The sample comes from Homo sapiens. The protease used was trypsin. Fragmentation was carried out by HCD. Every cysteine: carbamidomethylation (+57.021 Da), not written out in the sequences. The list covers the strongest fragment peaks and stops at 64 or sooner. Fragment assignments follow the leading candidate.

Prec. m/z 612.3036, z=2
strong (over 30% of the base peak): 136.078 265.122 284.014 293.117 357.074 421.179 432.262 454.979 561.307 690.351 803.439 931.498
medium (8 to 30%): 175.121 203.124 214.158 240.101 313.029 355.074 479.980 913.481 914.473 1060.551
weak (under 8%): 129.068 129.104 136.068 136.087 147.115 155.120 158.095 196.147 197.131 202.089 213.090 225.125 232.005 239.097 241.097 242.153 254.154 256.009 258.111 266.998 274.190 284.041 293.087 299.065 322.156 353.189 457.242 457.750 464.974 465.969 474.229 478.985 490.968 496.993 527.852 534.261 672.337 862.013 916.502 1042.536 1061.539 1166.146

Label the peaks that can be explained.
ion	m/z
immonium Y	136.078
y1-NH3	158.095
y1	175.121
QI-CO internal	214.158
EQ-H2O internal	240.101
QI internal	242.153
EQ internal	258.111
a2	265.122
y2	274.190
b2	293.117
b3	421.179
y4	432.262
y8-H2O 2+	457.242
b4	534.261
y5	561.307
y6-H2O	672.337
y6	690.351
y7	803.439
y8-H2O	913.481
y8-NH3	914.473
y8	931.498
y9-H2O	1042.536
y9	1060.551

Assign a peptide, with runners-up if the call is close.
YEQIEEGTVR (secure)

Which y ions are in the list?
y1, y2, y4, y5, y6, y7, y8 and y9.

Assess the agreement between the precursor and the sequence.
Calculation gives m/z 612.2988, hence an error of +7.9 ppm.